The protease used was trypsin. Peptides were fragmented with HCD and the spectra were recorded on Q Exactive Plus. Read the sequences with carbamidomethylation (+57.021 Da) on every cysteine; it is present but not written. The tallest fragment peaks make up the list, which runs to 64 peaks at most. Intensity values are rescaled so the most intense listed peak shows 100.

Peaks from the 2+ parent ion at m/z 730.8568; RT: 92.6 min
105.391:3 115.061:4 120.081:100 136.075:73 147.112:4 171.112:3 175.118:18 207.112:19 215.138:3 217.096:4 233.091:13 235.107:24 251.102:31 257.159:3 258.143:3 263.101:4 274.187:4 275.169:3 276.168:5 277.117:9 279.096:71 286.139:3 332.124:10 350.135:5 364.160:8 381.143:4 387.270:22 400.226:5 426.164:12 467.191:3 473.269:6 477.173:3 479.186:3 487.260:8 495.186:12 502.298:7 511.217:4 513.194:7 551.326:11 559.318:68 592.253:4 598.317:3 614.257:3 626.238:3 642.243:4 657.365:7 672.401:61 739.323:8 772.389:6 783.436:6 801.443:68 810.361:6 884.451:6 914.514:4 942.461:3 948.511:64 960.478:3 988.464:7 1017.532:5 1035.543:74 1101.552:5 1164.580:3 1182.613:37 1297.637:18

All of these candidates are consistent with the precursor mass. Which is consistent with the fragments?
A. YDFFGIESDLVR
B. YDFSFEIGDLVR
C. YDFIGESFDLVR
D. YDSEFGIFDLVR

Select B (YDFSFEIGDLVR). Matched b and y ion counts: 9 for A, 14 for B, 9 for C and 8 for D.

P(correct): 99%
Matched peaks:
ion	m/z
imm. F	120.08
imm. Y	136.08
internal-IG	171.11
y1	175.12
internal-FS-CO	207.11
internal-FS-H2O	217.10
internal-FS	235.11
a2	251.10
y2-NH3	257.16
internal-DF	263.10
y2	274.19
internal-FE	277.12
b2	279.10
internal-IGD	286.14
internal-DFS-H2O	332.12
internal-DFS	350.14
y3	387.27
b3	426.16
b4-H2O	495.19
y4	502.30
internal-FSFE	511.22
b4	513.19
y5	559.32
y6	672.40
y7-H2O	783.44
y7	801.44
y8	948.51
y9-H2O	1017.53
y9	1035.54
y10	1182.61
y11	1297.64